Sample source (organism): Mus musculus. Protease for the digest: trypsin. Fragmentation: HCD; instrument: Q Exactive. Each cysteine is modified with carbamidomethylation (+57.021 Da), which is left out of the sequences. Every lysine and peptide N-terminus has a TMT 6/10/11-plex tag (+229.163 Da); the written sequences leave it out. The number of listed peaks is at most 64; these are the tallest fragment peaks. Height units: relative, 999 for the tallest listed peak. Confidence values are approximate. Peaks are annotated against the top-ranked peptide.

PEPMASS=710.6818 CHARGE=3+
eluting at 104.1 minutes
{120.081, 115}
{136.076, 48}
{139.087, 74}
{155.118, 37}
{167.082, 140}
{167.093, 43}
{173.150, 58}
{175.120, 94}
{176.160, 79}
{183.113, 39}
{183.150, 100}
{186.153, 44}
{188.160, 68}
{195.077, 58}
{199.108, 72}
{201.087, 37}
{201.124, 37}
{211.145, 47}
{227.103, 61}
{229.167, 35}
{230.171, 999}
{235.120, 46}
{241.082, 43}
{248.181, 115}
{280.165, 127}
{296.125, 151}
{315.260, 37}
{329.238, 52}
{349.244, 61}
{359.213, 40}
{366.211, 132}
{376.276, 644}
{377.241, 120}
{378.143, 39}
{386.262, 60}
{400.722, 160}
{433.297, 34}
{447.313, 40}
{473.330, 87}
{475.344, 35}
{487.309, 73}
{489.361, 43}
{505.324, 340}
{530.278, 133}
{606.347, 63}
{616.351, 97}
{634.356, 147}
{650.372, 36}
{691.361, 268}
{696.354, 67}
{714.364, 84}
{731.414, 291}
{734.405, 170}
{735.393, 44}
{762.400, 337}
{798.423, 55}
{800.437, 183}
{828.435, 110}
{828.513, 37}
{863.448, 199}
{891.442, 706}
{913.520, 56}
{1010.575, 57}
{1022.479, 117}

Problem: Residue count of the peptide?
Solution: Residue count: 14.

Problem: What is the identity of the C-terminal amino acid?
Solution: K (lysine).

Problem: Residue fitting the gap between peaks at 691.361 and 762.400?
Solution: Difference 71.039, in line with alanine (A) (residue mass 71.037).

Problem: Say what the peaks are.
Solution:
immonium F: 120.08
int(PL-CO): 183.15
int(PE-CO): 199.11
int(AE): 201.09
int(PL): 211.15
int(PE): 227.10
cleaved tag: 230.17
a1: 349.24
y4^2+: 366.21
y1: 376.28
b1: 377.24
int(PLS(+79.97)): 378.14
y5-H3PO4^2+: 400.72
y2-H2O: 487.31
y2: 505.32
a3: 606.35
y3-H2O: 616.35
y3: 634.36
b4: 691.36
y4: 731.41
a5: 734.41
b5: 762.40
y5-H3PO4: 800.44
a6: 863.45
b6: 891.44
y6-H3PO4: 913.52
y7-H3PO4: 1010.58
b7: 1022.48

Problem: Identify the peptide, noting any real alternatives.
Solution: FQEGAEMPLS(+79.97)PEEK - 0.99

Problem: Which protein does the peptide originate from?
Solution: Zinc finger protein 768 (Znf768, Q8R0T2), residues 201 to 214; the same sequence is also encoded elsewhere (other genes: 1).

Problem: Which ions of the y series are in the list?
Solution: y1, y2, y3 and y4.

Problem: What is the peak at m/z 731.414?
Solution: m/z 731.414: y4, the last 4 residues (PEEK), charge 1+.